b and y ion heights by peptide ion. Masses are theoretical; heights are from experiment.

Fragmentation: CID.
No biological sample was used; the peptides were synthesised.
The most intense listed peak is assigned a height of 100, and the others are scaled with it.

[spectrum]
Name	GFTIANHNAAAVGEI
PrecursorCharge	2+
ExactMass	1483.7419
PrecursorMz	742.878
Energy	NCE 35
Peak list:
261.145;2 <y(2)>
306.145;1 <b(3)>
318.166;20 <y(3)>
417.234;19 <y(4)>
428.209;2 <b(8) 2+>
488.271;12 <y(5)>
490.266;2 <b(5)>
499.246;5 <b(10) 2+>
534.765;42 <b(11) 2+>
559.309;8 <y(6)>
584.299;74 <b(12) 2+>
590.309;1 <y(12) 2+>
604.309;7 <b(6)>
612.810;12 <b(13) 2+>
630.346;2 <y(7)>
640.833;1 <y(13) 2+>
677.331;91 <b(14) 2+>
714.367;3 <y(14) 2+>
855.411;3 <b(8)>
881.448;1 <y(9)>
926.448;15 <b(9)>
995.490;2 <y(10)>
997.485;35 <b(10)>
1066.528;3 <y(11)>
1068.522;64 <b(11)>
1167.591;100 <b(12)>
1224.612;10 <b(13)>

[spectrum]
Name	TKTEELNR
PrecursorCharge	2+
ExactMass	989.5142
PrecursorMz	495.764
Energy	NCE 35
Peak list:
175.119;5 <y(1)>
230.150;30 <b(2)>
289.162;3 <y(2)>
331.198;5 <b(3)>
402.246;9 <y(3)>
445.241;13 <y(7) 2+>
460.240;7 <b(4)>
531.289;13 <y(4)>
589.283;4 <b(5)>
660.331;24 <y(5)>
702.367;1 <b(6)>
761.379;100 <y(6)>
816.410;4 <b(7)>

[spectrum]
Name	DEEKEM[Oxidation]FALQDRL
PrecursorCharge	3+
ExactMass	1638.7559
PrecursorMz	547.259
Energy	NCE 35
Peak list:
245.077;18 <b(2)>
266.148;4 <y(4) 2+>
288.203;4 <y(2)>
316.132;1 <b(5) 2+>
322.690;11 <y(5) 2+>
358.208;7 <y(6) 2+>
374.119;5 <b(3)>
389.650;6 <b(6) 2+>
403.230;29 <y(3)>
431.743;9 <y(7) 2+>
463.184;19 <b(7) 2+>
498.703;73 <b(8) 2+>
502.214;7 <b(4)>
505.260;9 <y(8) 2+>
531.289;74 <y(4)>
555.245;14 <b(9) 2+>
569.782;2 <y(9) 2+>
619.274;20 <b(10) 2+>
631.257;4 <b(5)>
633.829;10 <y(10) 2+>
644.373;100 <y(5)>
676.787;3 <b(11) 2+>
698.350;92 <y(11) 2+>
715.410;15 <y(6)>
754.838;16 <b(12) 2+>
778.292;10 <b(6)>
862.478;3 <y(7)>
925.361;8 <b(7)>
996.398;19 <b(8)>
1109.482;2 <b(9)>

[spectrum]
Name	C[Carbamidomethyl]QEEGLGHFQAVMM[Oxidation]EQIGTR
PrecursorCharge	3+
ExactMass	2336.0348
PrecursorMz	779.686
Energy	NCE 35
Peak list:
276.167;6 <y(2)>
289.096;14 <b(2)>
333.188;26 <y(3)>
418.139;9 <b(3)>
425.708;4 <y(7) 2+>
446.272;24 <y(4)>
456.187;5 <b(8) 2+>
491.228;19 <y(8) 2+>
529.722;6 <b(9) 2+>
540.762;5 <y(9) 2+>
547.182;9 <b(4)>
574.331;16 <y(5)>
576.281;7 <y(10) 2+>
593.751;20 <b(10) 2+>
604.203;3 <b(5)>
629.269;30 <b(11) 2+>
640.310;10 <y(11) 2+>
678.804;45 <b(12) 2+>
703.373;28 <y(6)>
713.844;11 <y(12) 2+>
717.287;9 <b(6)>
744.324;25 <b(13) 2+>
810.885;39 <y(14) 2+>
817.842;11 <b(14) 2+>
850.409;37 <y(7)>
867.427;11 <y(15) 2+>
882.363;8 <b(15) 2+>
895.937;55 <y(16) 2+>
911.368;11 <b(8)>
946.392;26 <b(16) 2+>
960.459;40 <y(17) 2+>
981.449;78 <y(8)>
1002.934;36 <b(17) 2+>
1024.980;100 <y(18) 2+>
1031.445;11 <b(18) 2+>
1058.436;5 <b(9)>
1080.518;26 <y(9)>
1081.969;18 <b(19) 2+>
1089.009;7 <y(19) 2+>
1151.555;18 <y(10)>
1186.495;6 <b(10)>
1257.532;8 <b(11)>
1279.613;5 <y(11)>
1356.600;8 <b(12)>
1426.682;3 <y(12)>
1487.641;2 <b(13)>

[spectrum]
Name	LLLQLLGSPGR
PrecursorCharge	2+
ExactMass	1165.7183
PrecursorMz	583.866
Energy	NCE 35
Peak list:
175.119;2 <y(1)>
227.175;7 <b(2)>
329.193;48 <y(3)>
340.259;10 <b(3)>
414.240;4 <y(8) 2+>
416.225;41 <y(4)>
468.318;17 <b(4)>
470.782;10 <y(9) 2+>
473.247;100 <y(5)>
527.324;3 <y(10) 2+>
694.486;62 <b(6)>
699.415;16 <y(7)>
751.508;28 <b(7)>
827.473;14 <y(8)>
838.540;22 <b(8)>
940.557;10 <y(9)>
992.614;4 <b(10)>

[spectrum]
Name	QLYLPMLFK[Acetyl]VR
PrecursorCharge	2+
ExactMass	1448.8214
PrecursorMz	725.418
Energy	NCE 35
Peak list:
242.150;3 <b(2)>
405.213;14 <b(3)>
444.293;6 <y(3)>
466.773;13 <y(7) 2+>
518.297;12 <b(4)>
523.315;3 <y(8) 2+>
591.361;11 <y(4)>
704.445;6 <y(5)>
835.486;2 <y(6)>
859.475;2 <b(7)>
932.539;100 <y(7)>
1006.543;2 <b(8)>
1045.623;13 <y(8)>
1208.686;14 <y(9)>
1275.717;1 <b(10)>

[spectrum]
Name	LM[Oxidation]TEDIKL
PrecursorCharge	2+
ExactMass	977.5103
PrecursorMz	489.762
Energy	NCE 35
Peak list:
244.658;9 <y(4) 2+>
260.197;21 <y(2)>
261.127;24 <b(2)>
309.179;2 <y(5) 2+>
362.174;6 <b(3)>
373.281;69 <y(3)>
424.215;100 <b(7) 2+>
433.220;44 <y(7) 2+>
606.244;51 <b(5)>
617.350;11 <y(5)>
718.398;82 <y(6)>
719.328;49 <b(6)>
847.423;26 <b(7)>
865.434;7 <y(7)>

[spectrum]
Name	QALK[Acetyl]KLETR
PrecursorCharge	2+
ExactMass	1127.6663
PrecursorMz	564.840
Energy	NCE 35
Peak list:
175.119;5 <y(1)>
200.103;3 <b(2)>
242.150;3 <b(4) 2+>
276.167;100 <y(2)>
313.187;18 <b(3)>
405.209;24 <y(3)>
408.751;11 <y(6) 2+>
427.261;1 <b(7) 2+>
465.293;33 <y(7) 2+>
483.293;8 <b(4)>
500.811;17 <y(8) 2+>
518.293;38 <y(4)>
611.388;3 <b(5)>
646.388;47 <y(5)>
724.472;6 <b(6)>
816.494;20 <y(6)>
853.514;55 <b(7)>
929.578;16 <y(7)>
954.562;4 <b(8)>
1000.615;5 <y(8)>

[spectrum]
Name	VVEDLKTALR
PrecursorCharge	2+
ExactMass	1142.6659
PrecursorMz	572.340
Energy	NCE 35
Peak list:
175.119;7 <y(1)>
199.144;14 <b(2)>
288.203;6 <y(2)>
294.695;1 <y(5) 2+>
328.187;7 <b(3)>
342.700;6 <b(6) 2+>
351.237;16 <y(6) 2+>
359.240;16 <y(3)>
393.224;5 <b(7) 2+>
408.751;18 <y(7) 2+>
428.742;2 <b(8) 2+>
443.214;24 <b(4)>
460.288;62 <y(4)>
473.272;100 <y(8) 2+>
485.284;3 <b(9) 2+>
522.806;46 <y(9) 2+>
556.298;20 <b(5)>
588.383;50 <y(5)>
684.393;5 <b(6)>
701.467;47 <y(6)>
785.440;7 <b(7)>
816.494;43 <y(7)>
856.477;4 <b(8)>
945.536;90 <y(8)>
969.562;9 <b(9)>
1044.605;2 <y(9)>

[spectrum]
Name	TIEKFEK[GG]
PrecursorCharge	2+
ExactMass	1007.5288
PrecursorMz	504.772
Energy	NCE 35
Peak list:
215.139;22 <b(2)>
261.156;18 <y(1)>
344.182;4 <b(3)>
390.198;4 <y(2)>
397.706;1 <y(5) 2+>
454.248;4 <y(6) 2+>
472.277;3 <b(4)>
537.267;5 <y(3)>
619.345;3 <b(5)>
665.362;10 <y(4)>
748.388;21 <b(6)>
794.404;100 <y(5)>